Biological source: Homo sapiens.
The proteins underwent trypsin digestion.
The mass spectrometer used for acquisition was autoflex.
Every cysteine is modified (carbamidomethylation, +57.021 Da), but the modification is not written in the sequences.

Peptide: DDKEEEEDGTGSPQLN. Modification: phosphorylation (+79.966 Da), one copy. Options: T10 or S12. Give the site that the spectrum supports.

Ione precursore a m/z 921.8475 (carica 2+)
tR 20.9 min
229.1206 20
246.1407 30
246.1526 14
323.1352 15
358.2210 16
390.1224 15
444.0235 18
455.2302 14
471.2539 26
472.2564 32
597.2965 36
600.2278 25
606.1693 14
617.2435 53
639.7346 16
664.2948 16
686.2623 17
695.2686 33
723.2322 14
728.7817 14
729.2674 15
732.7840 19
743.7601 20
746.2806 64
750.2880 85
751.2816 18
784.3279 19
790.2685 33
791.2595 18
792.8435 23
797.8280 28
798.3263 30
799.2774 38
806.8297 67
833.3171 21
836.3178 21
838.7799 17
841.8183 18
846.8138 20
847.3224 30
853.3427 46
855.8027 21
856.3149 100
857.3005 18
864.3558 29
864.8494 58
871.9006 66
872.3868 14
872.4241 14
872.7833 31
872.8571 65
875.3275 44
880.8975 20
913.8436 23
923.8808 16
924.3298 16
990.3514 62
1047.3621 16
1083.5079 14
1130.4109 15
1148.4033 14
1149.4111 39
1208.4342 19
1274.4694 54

y6 at 695.2686 and b10 at 1148.4033 can be matched with the modification on S12, but not with it on T10. The modification is placed on S12, which gives DDKEEEEDGTGS[Phospho]PQLN.

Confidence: firm, 99%
Peak assignments:
y2 246.14
y4 471.25
y6 695.27
y8 853.34
y14^2 806.83
b5 617.24
b6 746.28
b7 875.33
b8 990.35
b9 1047.36
b10 1148.40
b14^2 799.28
y2-NH3 229.12
y6-H3PO4 597.30
y8-NH3 836.32
y11-H2O 1208.43
y14-H2O^2 797.83
b6-NH3 729.27
b7-H2O 857.30
b10-H2O 1130.41
b12-H3PO4 1274.47
b13-H3PO4^2 686.26
b14-H3PO4^2 750.29
b14-H2O^2 790.27
b15-H2O^2 846.81
b15-NH3^2 847.32
p-H3PO4^2 872.86
y14-H2O^2 iso1 798.33